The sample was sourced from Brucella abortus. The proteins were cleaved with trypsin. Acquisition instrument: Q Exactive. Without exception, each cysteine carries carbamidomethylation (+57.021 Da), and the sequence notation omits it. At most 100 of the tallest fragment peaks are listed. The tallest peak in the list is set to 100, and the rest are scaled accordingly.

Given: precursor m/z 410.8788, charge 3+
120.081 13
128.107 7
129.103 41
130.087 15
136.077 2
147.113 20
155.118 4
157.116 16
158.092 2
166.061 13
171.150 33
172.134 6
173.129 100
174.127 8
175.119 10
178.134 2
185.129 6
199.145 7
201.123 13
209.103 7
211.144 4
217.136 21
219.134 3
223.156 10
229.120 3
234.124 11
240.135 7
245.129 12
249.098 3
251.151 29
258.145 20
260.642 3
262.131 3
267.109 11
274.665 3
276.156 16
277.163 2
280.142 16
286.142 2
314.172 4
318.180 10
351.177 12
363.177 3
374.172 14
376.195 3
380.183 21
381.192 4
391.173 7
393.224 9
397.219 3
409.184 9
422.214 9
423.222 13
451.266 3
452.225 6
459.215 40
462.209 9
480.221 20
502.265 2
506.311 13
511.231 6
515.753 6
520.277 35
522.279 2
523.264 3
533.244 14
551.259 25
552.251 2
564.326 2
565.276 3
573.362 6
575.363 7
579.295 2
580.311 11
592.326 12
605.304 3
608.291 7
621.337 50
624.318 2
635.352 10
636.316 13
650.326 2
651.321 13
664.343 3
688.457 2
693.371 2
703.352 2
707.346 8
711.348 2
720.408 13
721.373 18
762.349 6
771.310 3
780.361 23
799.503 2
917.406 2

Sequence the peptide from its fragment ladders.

A neutral mass of 1229.615 Da follows from the precursor at m/z 410.8788 with charge 3+.

Start at 19.018 (water plus a proton) and follow the y series from the C-terminus:
y1 147.113: +128.095 = K
y2 276.156: +129.043 = E
y3 423.222: +147.066 = F
y4 520.277: +97.055 = P
y5 651.321: +131.044 = M
y6 780.361: +129.040 = E
y7 917.406: +137.045 = H
Interval from the last y ion to the full peptide (MH+): 313.22 = a stretch that the mass alone does not identify

b series read N-terminus first; origin at a proton (1.007):
b2 201.123: +200.116 = perhaps L/I + S, or T + V (order unknown)
b4 451.266: +250.143 = perhaps H + L/I (order unknown)
b5 580.311: +129.045 = E
b6 711.348: +131.037 = M

b 201.123 plus y 917.406 differs from the neutral mass plus two protons by 113.10 = L/I

Combined: <gap 200.116>LHEMPFEK. These steps give only the mass of each gap. L stands for leucine or isoleucine, which have the same mass.

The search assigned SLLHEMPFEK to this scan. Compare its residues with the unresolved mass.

SL weighs 200.116, for the gap of 200.116.
Peptide mass: 1229.611 Da (calculated).

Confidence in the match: confident
Fragment annotation: [(147.113, "y(1)+"), (276.156, "y(2)+"), (423.222, "y(3)+"), (520.277, "y(4)+"), (260.642, "y(4)++"), (651.321, "y(5)+"), (780.361, "y(6)+"), (917.406, "y(7)+"), (459.215, "y(7)++"), (515.753, "y(8)++"), (201.123, "b(2)+"), (451.266, "b(4)+"), (580.311, "b(5)+"), (711.348, "b(6)+"), (129.103, "y(1)-H2O+"), (130.087, "y(1)-NH3+"), (258.145, "y(2)-H2O+"), (502.265, "y(4)-H2O+"), (762.349, "y(6)-H2O+"), (217.136, "b(4)-H2O++"), (173.129, "a(2)+"), (374.172, "int. PFE"), (511.231, "int. LHEM"), (120.081, "immonium F")]